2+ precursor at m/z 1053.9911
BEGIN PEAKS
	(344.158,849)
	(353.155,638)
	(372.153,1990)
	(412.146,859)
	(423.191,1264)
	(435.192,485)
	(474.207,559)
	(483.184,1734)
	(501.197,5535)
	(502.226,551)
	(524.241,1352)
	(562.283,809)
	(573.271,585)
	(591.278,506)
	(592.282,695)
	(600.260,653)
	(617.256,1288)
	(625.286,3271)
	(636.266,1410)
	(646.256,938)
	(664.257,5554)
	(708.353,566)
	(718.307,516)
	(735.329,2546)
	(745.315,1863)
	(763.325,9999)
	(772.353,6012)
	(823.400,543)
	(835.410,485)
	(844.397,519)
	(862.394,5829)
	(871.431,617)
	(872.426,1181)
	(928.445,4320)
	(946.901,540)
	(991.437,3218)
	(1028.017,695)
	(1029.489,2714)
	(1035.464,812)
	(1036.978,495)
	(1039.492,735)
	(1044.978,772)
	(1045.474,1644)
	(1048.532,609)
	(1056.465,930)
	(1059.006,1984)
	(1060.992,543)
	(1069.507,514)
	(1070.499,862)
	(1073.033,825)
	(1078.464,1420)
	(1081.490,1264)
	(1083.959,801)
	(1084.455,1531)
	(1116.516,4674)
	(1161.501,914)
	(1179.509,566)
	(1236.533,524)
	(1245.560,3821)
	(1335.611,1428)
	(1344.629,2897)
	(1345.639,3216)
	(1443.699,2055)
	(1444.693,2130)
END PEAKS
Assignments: 423.191 y3; 524.241 y4; 625.286 y5; 772.353 y6; 871.431 y7; 928.445 y8; 1029.489 y9; 1116.516 y10; 1245.560 y11; 1344.629 y12; 1443.699 y13; 372.153 b5; 501.197 b6; 664.257 b7; 763.325 b8; 862.394 b9; 991.437 b10; 1078.464 b11; 1179.509 b12; 1236.533 b13; 1335.611 b14; 708.353 y6-CH4SO; 483.184 b6-H2O; 646.256 b7-H2O; 745.315 b8-H2O; 844.397 b9-H2O; 1161.501 b12-H2O; 344.158 a5; 636.266 a7; 735.329 a8; 1044.978 parent-H2O^2; 1045.474 parent-NH3^2; 1345.639 y12 isotope; 1444.693 y13 isotope
What it could be: {"GDAGAEYVVESTGVFTTM[+15.9949]EK": "very high"}
PTMs: oxidation on M18; Monoisotopic mass: 2105.9463 Da; Mass error: +10.1 ppm; Share of listed intensity explained: 79%; Protein: Glyceraldehyde-3-phosphate dehydrogenase (GAPDH, P04406); Organism: Homo sapiens; Peptide ends: one end was not made by the enzyme

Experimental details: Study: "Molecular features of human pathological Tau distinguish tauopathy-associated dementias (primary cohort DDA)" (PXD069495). Organism of origin: Homo sapiens. The sample: material: cerebral cortex; clinical group: chronic traumatic encephalopathy; extract: sarkosyl-insoluble fraction. Cleavage enzyme: trypsin. Instrument used: timsTOF Pro.